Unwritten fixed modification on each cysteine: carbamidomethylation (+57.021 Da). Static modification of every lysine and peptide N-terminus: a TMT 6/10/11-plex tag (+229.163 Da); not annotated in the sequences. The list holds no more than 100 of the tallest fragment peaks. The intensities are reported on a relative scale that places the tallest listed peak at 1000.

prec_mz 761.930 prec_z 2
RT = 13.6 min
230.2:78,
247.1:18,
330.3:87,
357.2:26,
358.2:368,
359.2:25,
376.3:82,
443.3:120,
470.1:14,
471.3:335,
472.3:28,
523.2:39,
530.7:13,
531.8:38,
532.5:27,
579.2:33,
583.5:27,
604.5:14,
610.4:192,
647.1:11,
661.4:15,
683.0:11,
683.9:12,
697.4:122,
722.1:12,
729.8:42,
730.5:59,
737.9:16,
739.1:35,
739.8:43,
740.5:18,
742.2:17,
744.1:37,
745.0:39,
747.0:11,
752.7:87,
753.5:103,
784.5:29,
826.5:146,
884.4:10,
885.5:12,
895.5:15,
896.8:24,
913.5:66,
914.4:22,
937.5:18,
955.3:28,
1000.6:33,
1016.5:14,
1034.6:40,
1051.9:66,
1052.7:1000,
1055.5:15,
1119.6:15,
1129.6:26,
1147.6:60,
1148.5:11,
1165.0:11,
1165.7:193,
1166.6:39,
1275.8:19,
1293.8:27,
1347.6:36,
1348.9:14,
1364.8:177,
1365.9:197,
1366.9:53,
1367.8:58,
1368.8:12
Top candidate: QLPESESFK
Conf.: 99%
Modifications: only the fixed ones
Calculated monoisotopic mass: 1521.8445 Da
Backbone bonds with an ion: 7 of 8
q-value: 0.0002
Organism: Homo sapiens
Neutral mass: 1521.845 Da
Annotation: 330.3 = a1; 358.2 = b1; 359.2 = b1 13C; 376.3 = y1; 443.3 = a2; 471.3 = b2; 472.3 = b2 13C; 523.2 = y2; 583.5 = y8++; 610.4 = y3; 697.4 = b4; 752.7 = precursor-H2O++; 784.5 = b5; 826.5 = y5; 895.5 = b6-H2O; 913.5 = b6; 914.4 = b6 13C; 1000.6 = b7; 1034.6 = y7-H2O; 1052.7 = y7; 1129.6 = b8-H2O; 1147.6 = b8; 1148.5 = b8 13C; 1165.7 = y8; 1166.6 = y8 13C

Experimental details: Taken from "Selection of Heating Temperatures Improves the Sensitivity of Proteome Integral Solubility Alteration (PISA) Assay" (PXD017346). Biological source: Homo sapiens. Lysates reduced (TCEP), alkylated (iodoacetamide), SP3 on-bead Lys-C/trypsin digestion, TMT labelling, pooling, high-pH reversed-phase fractionation into 24 fractions; LC-MS/MS with FAIMS on Orbitrap Fusion. Sample conditions: material: cell line lysate. Digested with trypsin. The fragmentation method was CID, and the measurements were made on Orbitrap Fusion. Expect fragment mass errors of up to 0.5 m/z.